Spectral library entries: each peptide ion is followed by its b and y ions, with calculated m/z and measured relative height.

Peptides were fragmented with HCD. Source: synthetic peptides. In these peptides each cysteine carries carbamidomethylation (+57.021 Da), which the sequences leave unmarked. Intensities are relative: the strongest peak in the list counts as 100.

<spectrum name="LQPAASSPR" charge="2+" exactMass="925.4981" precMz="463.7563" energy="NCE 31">
<mz>685.36 343.19 242.15 517.27 588.31 446.24 175.12</mz>
<rel>100 45 23 11 9 4 3</rel>
<ann>"y7" "y7^2+" "b2" "y5" "y6" "y4" "y1"</ann>
</spectrum>

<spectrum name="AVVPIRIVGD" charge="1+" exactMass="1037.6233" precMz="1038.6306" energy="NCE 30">
<mz>636.42 905.59 769.46 367.23 749.50 559.32 848.57 868.53 270.18 171.11</mz>
<rel>100 98 84 41 36 29 27 26 23 12</rel>
<ann>"b6" "b9" "y7" "b4" "b7" "y5" "b8" "y8" "b3" "b2"</ann>
</spectrum>

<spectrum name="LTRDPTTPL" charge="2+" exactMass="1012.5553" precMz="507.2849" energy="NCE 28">
<mz>229.15 785.42 684.37 330.20 486.27 900.48 799.43 371.24 441.74 393.21 583.32 215.14 342.69 132.10 528.30 292.16</mz>
<rel>100 64 8 5 5 1 1 1 1 1 1 1 1 1 1 1</rel>
<ann>"y2" "b7" "b6" "y3" "b4" "y8" "y7" "b3" "b8^2+" "b7^2+" "b5" "b2" "b6^2+" "y1" "y5" "b5^2+"</ann>
</spectrum>

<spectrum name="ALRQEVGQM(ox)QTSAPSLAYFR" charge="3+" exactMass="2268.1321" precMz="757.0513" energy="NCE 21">
<mz>853.46 629.81 1011.53 427.23 697.40 708.85 924.49 579.29 515.26 882.48 1112.57 620.82 694.34 673.33 556.29 598.33 1416.69 485.25 786.88 1029.51 1240.63 758.37 462.75 756.40 754.42 322.19 441.74 341.23 669.37 836.41 892.95 506.27 556.79 175.12 1157.57 469.29 857.43 1345.65 1258.62 1043.01 185.13 800.89 974.48 1387.67 964.96</mz>
<rel>100 46 39 35 29 23 21 20 17 16 16 15 12 12 10 8 8 7 7 7 6 6 5 5 5 5 4 4 4 4 3 2 2 2 2 2 2 2 2 2 1 1 1 1 1</rel>
<ann>"y7" "b11^2+" "y9" "y7^2+" "b6" "b13^2+" "y8" "b10^2+" "b9^2+" "b8" "y10" "y11^2+" "y12^2+" "b12^2+" "y4" "b5" "b13" "y3" "y14^2+" "b9" "y11" "y13^2+" "y8^2+" "y6" "b7" "y2" "b8^2+" "b3" "y5" "y15^2+" "b17^2+" "y9^2+" "y10^2+" "y1" "b10" "b4" "b16^2+" "b12" "b11" "y18^2+" "b2" "b15^2+" "b18^2+" "y12" "y17^2+"</ann>
</spectrum>